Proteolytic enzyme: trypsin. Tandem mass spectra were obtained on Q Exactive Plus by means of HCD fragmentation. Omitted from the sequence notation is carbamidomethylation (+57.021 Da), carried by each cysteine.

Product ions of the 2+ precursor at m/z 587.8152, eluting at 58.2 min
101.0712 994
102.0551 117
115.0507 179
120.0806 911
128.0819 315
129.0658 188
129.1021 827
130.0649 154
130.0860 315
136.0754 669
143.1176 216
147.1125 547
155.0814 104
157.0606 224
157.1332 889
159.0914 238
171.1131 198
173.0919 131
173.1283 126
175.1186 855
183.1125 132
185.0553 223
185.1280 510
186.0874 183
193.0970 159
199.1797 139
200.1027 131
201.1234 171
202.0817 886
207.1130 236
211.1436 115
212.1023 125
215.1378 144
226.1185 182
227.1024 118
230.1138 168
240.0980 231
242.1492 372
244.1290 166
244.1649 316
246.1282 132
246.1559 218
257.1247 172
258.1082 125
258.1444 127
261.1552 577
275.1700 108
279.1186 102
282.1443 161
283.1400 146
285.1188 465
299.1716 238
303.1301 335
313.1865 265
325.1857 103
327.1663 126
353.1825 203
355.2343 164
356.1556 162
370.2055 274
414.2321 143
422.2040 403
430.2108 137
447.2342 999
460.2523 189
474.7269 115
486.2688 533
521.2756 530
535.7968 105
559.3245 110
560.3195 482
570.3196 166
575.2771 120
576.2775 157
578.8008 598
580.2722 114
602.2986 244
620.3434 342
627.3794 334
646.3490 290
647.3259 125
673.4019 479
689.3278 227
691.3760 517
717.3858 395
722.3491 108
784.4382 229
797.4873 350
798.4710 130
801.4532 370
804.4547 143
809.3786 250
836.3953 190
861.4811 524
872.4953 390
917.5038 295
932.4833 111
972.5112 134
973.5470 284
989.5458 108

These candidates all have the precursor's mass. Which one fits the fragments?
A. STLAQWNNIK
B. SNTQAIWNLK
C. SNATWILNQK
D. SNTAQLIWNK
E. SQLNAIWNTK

D, namely SNTAQLIWNK.

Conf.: very high
Assignments:
101.0712 → immonium Q
129.1021 → y1-18
130.0860 → y1-17
147.1125 → y1
159.0914 → immonium W
185.0553 → b2-17
202.0817 → b2
244.1290 → y2-17
261.1552 → y2
285.1188 → b3-18
303.1301 → b3
313.1865 → internal AQL
355.2343 → internal QLI
356.1556 → b4-18
414.2321 → internal TAQL
430.2108 → y3-17
447.2342 → y3
560.3195 → y4
673.4019 → y5
784.4382 → y6-17
801.4532 → y6
872.4953 → y7
973.5470 → y8